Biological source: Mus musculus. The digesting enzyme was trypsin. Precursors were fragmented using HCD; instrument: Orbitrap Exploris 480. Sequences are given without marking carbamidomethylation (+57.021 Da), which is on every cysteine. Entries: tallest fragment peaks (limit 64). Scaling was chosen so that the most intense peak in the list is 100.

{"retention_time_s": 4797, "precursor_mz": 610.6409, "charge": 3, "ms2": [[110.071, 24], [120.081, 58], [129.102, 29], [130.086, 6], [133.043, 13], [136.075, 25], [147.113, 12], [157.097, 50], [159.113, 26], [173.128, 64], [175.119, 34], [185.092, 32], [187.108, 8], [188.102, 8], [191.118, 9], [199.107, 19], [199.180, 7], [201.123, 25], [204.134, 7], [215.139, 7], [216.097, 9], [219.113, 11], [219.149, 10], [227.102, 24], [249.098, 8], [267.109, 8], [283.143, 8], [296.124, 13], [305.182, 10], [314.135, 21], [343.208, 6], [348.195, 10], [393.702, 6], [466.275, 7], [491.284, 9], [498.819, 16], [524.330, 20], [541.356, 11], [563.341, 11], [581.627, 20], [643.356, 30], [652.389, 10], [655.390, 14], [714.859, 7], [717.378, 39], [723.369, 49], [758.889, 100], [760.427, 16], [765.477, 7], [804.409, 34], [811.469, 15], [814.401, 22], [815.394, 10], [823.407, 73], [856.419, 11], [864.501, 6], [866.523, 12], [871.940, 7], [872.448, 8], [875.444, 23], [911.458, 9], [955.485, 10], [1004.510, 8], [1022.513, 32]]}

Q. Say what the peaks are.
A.
y1 175.12
y4 541.36
y8^2+ 498.82
y9^2+ 563.34
y10^2+ 643.36
y11^2+ 723.37
y12^2+ 758.89
y13^2+ 823.41
y14^2+ 871.94
y14^3+ 581.63
b2 185.09
b3 314.14
y4-NH3 524.33
y5-NH3 652.39
y6-NH3 765.48
y7-NH3 866.52
y11-NH3^2+ 714.86
y13-H2O^2+ 814.40
b3-H2O 296.12
a2 157.10
int(PE-CO) 199.11
int(LT) 215.14
int(PE) 227.10
imm C(cam) 133.04
y14^2+ isotope 872.45

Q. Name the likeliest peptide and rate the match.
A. SPEACCELTLQPLRR
Confidence: 90%